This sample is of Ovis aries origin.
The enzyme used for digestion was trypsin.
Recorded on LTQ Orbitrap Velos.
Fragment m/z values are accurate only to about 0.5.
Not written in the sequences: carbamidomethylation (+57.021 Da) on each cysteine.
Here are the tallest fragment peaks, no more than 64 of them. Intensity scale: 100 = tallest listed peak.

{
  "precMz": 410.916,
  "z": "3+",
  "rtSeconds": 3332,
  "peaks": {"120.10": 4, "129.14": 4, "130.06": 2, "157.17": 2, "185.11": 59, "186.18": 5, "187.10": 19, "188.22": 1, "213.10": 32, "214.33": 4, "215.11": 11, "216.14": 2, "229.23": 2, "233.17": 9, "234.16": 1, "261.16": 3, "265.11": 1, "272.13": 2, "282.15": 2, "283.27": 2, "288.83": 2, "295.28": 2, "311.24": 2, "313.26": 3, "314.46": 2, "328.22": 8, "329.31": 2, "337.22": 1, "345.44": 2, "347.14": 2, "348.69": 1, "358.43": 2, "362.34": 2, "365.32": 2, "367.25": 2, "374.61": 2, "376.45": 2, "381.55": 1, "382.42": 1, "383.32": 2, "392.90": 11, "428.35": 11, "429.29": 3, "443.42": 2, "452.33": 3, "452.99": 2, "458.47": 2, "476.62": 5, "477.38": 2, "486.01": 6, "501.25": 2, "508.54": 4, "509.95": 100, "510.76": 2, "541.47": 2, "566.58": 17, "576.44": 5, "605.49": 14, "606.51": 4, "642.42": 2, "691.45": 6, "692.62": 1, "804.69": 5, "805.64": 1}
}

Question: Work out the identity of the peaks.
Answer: 576.44: y5 | 691.45: y6 | 452.33: y8²⁺ | 509.95: y9²⁺ | 566.58: y10²⁺ | 213.10: b2 | 328.22: b3 | 428.35: b8²⁺ | 129.14: y1-H2O | 185.11: a2 | 692.62: y6 isotope

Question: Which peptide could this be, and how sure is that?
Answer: VLDVLDSIKTK (99%)